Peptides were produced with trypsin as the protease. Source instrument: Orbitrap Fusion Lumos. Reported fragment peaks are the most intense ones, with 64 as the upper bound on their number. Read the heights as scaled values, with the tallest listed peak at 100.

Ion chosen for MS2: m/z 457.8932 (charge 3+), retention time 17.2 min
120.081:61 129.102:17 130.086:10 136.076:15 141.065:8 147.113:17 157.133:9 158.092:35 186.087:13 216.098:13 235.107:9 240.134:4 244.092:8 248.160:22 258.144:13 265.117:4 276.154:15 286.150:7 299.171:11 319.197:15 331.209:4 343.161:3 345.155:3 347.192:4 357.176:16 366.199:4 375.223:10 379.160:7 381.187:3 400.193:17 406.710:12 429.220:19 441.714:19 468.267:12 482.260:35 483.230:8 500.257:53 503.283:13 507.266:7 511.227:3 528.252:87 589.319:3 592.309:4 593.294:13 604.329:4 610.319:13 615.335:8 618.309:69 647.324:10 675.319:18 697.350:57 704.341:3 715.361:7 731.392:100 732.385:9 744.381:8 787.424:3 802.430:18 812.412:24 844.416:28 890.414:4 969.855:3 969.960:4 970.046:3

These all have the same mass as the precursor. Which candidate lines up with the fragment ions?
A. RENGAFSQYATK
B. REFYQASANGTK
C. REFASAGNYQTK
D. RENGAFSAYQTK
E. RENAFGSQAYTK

The answer is A. b and y ions that find a matching peak: 12 for A, 4 for B, 3 for C, 9 for D and 10 for E.

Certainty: 0.99
Assigned peaks: 528.252 b5, 120.081 imm(F), 697.350 y6, 500.257 a5, 482.260 y4, 844.416 y7, 248.160 y2, 675.319 b6, 129.102 y1-H2O, 147.113 y1, 400.193 b3, 319.197 y3, 136.076 imm(Y), 593.294 y5-NH3, 610.319 y5, 216.098 int SQ, 647.324 a6, 130.086 y1-NH3, 235.107 int FS, 244.092 int EN, 379.160 int SQY, 286.150 b2, 890.414 b8, 592.309 y5-H2O, 511.227 b5-NH3